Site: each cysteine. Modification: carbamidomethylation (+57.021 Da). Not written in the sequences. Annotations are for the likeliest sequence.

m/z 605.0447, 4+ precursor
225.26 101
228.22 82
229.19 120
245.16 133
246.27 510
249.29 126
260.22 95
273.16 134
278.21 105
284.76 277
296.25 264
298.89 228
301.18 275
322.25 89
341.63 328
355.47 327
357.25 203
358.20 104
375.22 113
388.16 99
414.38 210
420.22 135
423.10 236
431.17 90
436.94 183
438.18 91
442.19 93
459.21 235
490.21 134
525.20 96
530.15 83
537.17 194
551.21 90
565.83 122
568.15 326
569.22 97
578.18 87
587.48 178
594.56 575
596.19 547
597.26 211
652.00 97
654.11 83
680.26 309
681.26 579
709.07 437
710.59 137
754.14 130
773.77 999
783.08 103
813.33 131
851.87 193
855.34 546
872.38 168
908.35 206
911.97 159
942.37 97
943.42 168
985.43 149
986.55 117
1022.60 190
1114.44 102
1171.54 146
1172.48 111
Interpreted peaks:
246.27,y2
375.22,y3
490.21,y4
594.56,y10++
652.00,y11++
680.26,y12++
773.77,y13++
855.34,y14++
296.25,b3
459.21,b4
596.19,b5
298.89,b5++
355.47,b6++
872.38,b7
436.94,b7++
851.87,b14++
568.15,b14+++
228.22,y2-H2O
229.19,y2-NH3
357.25,y3-H2O
278.21,b3-H2O
578.18,b5-H2O
597.26,b5 13C
Peptide: ASHYHLYWGDDREALLDEVK, 99%
Chemical formula: C109H157N29O34
Calculated monoisotopic mass: 2416.1448 Da
Mass error: +2.0 ppm
Cleavages seen: 12 of 19
Protein: Probable metal-binding protein YrpE (yrpE, O05410)
Protein's organism: Bacillus subtilis
Observed mass: 2416.150 Da
Order not fixed by the main ion series: A1-H3, D11-A14, V19-K20

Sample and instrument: The sample was obtained from Bacillus subtilis subsp. subtilis NCIB 3610 = ATCC 6051 = DSM 10. Experimental condition: strain: NCIB 3610; material: pellicle biofilm cells; time: 28 h. Cleaved with trypsin. MS/MS fragmentation: HCD. The fragment scans are low resolution (about ±0.5 m/z).